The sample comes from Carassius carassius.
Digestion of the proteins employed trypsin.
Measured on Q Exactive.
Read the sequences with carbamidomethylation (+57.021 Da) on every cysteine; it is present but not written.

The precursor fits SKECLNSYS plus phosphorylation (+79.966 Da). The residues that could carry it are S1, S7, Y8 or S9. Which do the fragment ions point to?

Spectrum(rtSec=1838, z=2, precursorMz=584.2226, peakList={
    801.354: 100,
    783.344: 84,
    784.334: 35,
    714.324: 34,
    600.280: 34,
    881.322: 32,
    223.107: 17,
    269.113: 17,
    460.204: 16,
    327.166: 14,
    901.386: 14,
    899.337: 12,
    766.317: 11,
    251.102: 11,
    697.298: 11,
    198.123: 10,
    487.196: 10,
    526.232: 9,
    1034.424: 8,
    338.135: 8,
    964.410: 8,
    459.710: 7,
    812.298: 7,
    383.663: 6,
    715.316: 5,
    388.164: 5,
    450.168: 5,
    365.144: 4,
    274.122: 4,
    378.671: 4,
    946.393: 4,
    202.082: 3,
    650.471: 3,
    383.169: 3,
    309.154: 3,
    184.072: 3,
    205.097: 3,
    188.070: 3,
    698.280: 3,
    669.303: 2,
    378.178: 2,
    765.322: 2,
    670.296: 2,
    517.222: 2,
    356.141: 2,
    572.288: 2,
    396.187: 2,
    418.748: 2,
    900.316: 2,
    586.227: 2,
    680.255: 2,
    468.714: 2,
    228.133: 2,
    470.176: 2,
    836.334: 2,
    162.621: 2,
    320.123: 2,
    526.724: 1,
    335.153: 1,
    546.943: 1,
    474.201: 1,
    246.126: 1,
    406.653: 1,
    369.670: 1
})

Assigned site S1: S[Phospho]KECLNSYS. The observation of y3 at 356.141, b6^2 at 406.653 and b6 at 812.298 is consistent with S1 and inconsistent with S7. Evidence: y2 at 269.113, b6 at 812.298 and b7 at 899.337. Fits S1. Does not fit Y8. S1 accounts for y2 at 269.113, b6 at 812.298 and b7 at 899.337, which S9 cannot do.

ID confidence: secure, 99%
Peaks accounted for: y2 at 269.113, y3 at 356.141, b6 at 812.298, b6^2 at 406.653, b7 at 899.337, b7^2 at 450.168, y2-H2O at 251.102, y3-H2O at 338.135, b2-H3PO4 at 198.123, b3-H3PO4 at 327.166, b4-H3PO4 at 487.196, b5-H3PO4 at 600.280, b6-H3PO4 at 714.324, b7-H3PO4 at 801.354, b7-H2O at 881.322, b8-H3PO4 at 964.410, internal NS-H2O at 184.072, internal NS at 202.082, internal LN at 228.133, internal CL-CO at 246.126, internal CL at 274.122, internal NSY at 365.144, internal CLN at 388.164